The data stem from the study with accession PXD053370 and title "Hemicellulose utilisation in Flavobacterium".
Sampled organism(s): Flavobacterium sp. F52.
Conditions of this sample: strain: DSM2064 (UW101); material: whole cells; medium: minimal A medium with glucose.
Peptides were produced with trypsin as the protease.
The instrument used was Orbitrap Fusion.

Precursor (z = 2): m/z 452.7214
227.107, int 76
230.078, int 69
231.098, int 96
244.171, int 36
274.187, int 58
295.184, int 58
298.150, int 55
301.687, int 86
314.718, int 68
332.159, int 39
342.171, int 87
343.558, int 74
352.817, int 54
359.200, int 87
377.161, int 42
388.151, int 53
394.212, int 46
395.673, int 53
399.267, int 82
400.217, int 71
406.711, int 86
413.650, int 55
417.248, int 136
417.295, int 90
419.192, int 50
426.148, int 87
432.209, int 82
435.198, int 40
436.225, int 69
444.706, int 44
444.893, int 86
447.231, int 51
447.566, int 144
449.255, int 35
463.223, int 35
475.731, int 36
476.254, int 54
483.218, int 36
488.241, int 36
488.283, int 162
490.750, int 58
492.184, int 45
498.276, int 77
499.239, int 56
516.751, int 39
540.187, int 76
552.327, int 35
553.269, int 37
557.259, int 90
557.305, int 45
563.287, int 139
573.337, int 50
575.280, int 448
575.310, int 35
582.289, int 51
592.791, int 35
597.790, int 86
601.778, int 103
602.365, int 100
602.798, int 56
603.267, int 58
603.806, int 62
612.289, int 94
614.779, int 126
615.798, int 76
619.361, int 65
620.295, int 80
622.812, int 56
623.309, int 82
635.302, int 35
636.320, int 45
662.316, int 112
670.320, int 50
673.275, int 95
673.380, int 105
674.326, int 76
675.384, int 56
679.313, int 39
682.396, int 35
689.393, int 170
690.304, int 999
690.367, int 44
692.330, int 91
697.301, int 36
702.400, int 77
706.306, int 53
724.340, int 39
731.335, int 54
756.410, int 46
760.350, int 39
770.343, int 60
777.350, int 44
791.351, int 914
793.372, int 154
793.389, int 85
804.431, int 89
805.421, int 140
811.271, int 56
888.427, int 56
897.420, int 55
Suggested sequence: LTDSEPSR
Confidence in the match: very high, 99%
PTMs: none
Monoisotopic mass: 903.4298 Da
Error: -1.7 ppm
Explained intensity: 31%
Measured neutral mass: 903.428 Da
Peak assignments: y6 690.304; y7 791.351; y5 575.280; y6-NH3 673.275; y5-H2O 557.259; y3-NH3 342.171; y3 359.200; y4 488.241